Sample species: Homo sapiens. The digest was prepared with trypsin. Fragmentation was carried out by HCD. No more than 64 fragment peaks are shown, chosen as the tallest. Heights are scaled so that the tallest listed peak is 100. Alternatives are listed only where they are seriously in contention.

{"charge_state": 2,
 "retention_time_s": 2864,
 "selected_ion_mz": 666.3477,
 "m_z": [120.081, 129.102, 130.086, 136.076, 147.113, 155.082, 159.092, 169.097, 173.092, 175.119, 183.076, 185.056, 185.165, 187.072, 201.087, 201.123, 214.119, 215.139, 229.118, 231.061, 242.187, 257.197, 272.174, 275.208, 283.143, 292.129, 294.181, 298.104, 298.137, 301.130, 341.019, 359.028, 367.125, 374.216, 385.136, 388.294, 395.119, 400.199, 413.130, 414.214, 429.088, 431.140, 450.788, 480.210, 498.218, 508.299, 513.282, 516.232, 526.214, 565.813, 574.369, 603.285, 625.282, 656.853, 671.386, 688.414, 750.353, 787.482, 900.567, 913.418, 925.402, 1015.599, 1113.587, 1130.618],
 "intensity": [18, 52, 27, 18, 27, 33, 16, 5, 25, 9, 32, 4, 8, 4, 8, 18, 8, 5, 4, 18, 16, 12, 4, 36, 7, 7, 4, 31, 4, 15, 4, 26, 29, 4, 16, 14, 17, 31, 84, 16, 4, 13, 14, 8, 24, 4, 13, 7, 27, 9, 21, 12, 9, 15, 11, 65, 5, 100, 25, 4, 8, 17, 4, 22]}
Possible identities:
1. EADDIVNWLKK isolated at M+1 (90%)
Chemical formula: C60H95N15O19
Theoretical neutral mass: 1329.6929 Da
Intensity explained: 75%
Bond coverage: 9 of 10
Source protein: Protein disulfide-isomerase (P4HB, P07237)
Species: Homo sapiens
Observed mass: 1330.681 Da (M+1 peak)
Order not fixed by the main ion series: E1-A2
Ions assigned: 787.482 y6; 413.130 b4-18; 688.414 y5; 129.102 y1-18; 275.208 y2; 183.076 b2-18; 298.104 b3-18; 400.199 internal-VNW; 147.113 y1; 526.214 b5-18; 130.086 y1-17; 173.092 a2; 900.567 y7; 1130.618 y9; 574.369 y4; 201.123 internal-DI-28; 231.061 internal-DD; 1015.599 y8; 159.092 imm. W; 242.187 internal-LK; 414.214 internal-NWL; 656.853 prec-18(2+); 301.130 internal-NW; 450.788 y7(2+); 388.294 y3; 513.282 internal-IVNW; 431.140 b4; 257.197 y2-18; 671.386 y5-17; 625.282 b6-18; 565.813 y9(2+); 201.087 b2; 214.119 internal-VN; 925.402 b8-18; 229.118 internal-DI; 508.299 y8(2+); 1113.587 y9-17; 187.072 internal-AD